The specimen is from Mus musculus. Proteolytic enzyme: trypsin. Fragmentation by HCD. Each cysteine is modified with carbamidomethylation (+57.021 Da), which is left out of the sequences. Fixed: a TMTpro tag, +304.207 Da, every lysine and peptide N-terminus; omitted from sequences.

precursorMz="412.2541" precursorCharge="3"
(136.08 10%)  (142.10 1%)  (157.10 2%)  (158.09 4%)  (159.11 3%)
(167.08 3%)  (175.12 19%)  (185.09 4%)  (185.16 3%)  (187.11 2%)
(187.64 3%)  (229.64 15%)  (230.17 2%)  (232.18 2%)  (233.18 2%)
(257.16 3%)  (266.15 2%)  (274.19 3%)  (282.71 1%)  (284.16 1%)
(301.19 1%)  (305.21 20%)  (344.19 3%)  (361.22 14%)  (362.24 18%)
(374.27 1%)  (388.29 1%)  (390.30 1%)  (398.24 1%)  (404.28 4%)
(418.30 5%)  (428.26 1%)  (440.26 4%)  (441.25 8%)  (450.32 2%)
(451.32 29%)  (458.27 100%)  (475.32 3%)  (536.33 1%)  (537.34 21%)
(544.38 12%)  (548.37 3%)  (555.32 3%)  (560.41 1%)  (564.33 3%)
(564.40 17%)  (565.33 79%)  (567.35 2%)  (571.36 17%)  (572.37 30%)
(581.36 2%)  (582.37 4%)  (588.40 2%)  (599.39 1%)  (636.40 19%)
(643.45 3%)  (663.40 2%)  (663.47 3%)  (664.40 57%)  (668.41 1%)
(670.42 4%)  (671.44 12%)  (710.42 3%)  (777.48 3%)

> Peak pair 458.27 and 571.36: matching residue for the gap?
It works out to 113.09, which fits leucine or isoleucine (L/I) (residue mass 113.08).

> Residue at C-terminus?
R = arginine.

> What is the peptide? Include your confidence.
1. PYVLPSVR (confidence 99%)

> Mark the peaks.
- imm Y, 136.08
- int PS-28, 157.10
- y1-17, 158.09
- int SV-28, 159.11
- int PS-18, 167.08
- y1, 175.12
- int PS, 185.09
- int SV, 187.11
- y4^2, 229.64
- y2-17, 257.16
- int PSV-18, 266.15
- y2, 274.19
- int PSV, 284.16
- whole tag, 305.21
- y3-17, 344.19
- y3, 361.22
- a1, 374.27
- y4-18, 440.26
- y4-17, 441.25
- y4, 458.27
- a2, 537.34
- b2, 565.33
- y5, 571.36
- a3, 636.40
- b3, 664.40
- y6, 670.42
- b4, 777.48

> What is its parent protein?
Aspartate aminotransferase, mitochondrial (Got2, P05202), residues 74 to 81.